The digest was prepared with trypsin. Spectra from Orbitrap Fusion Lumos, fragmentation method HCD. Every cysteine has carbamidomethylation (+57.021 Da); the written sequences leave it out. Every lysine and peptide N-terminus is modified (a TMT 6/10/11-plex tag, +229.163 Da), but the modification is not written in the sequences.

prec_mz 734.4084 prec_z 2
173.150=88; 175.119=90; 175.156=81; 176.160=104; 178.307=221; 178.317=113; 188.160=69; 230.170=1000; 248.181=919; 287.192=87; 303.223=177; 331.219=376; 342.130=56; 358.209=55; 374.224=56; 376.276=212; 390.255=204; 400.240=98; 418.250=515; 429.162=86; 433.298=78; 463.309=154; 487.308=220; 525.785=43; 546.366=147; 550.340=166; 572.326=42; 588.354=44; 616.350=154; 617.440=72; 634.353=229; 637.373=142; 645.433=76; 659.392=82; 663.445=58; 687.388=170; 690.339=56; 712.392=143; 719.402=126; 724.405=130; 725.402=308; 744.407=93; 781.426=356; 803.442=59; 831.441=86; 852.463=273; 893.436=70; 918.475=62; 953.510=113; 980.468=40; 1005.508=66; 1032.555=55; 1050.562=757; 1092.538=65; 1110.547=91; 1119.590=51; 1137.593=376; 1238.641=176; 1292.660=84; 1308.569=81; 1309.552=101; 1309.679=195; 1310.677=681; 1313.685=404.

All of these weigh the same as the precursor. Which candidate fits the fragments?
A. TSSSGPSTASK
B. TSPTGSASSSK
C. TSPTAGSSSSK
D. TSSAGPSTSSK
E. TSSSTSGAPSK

(C)

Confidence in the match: 99%
Interpreted peaks: tag ion (230.17); a1 (303.22); b1 (331.22); y1 (376.28); a2 (390.26); b2-H2O (400.24); b2 (418.25); y2 (463.31); a3 (487.31); y9++ (525.79); y3 (550.34); a4 (588.35); b4 (616.35); y4 (637.37); a5 (659.39); b5 (687.39); y5 (724.41); precursor-H2O++ (725.40); b6 (744.41); y6 (781.43); a7 (803.44); b7 (831.44); y7 (852.46); b8 (918.48); y8 (953.51); b9 (1005.51); y9-H2O (1032.56); y9 (1050.56); b10 (1092.54); y10-H2O (1119.59); y10 (1137.59)